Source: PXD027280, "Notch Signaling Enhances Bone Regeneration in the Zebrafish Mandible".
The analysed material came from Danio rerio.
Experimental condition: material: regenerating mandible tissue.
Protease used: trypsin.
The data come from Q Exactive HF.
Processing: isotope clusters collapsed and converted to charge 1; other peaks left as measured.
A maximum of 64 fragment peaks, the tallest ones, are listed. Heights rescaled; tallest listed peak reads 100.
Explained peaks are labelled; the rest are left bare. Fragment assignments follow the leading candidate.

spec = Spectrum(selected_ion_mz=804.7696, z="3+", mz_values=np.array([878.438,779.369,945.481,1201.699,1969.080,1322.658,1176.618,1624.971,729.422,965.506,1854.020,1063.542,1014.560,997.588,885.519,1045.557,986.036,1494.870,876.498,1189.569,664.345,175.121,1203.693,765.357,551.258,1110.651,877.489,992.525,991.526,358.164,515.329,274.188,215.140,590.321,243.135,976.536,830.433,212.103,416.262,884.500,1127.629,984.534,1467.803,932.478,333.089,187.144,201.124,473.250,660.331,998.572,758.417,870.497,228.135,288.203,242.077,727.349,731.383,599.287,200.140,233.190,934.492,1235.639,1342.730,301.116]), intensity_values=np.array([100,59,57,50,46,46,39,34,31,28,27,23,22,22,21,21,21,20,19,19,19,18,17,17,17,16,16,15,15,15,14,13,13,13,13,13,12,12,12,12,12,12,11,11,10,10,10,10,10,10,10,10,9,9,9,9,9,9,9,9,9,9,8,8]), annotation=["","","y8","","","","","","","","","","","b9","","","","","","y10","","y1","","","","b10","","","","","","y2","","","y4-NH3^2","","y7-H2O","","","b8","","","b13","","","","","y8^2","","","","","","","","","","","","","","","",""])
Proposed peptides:
- ALFARPDLLLLDEPTNMLDVR, 0.90
Modified residues: none
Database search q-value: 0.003
From protein: ATP-binding cassette sub-family F member 3 (abcf3, A0AC58H8K3)
Position in protein: 342-362
Organism: Danio rerio
Precursor neutral mass: 2411.287 Da
Residues whose order the peaks leave open: A1-L8, D12-E13, P14-D19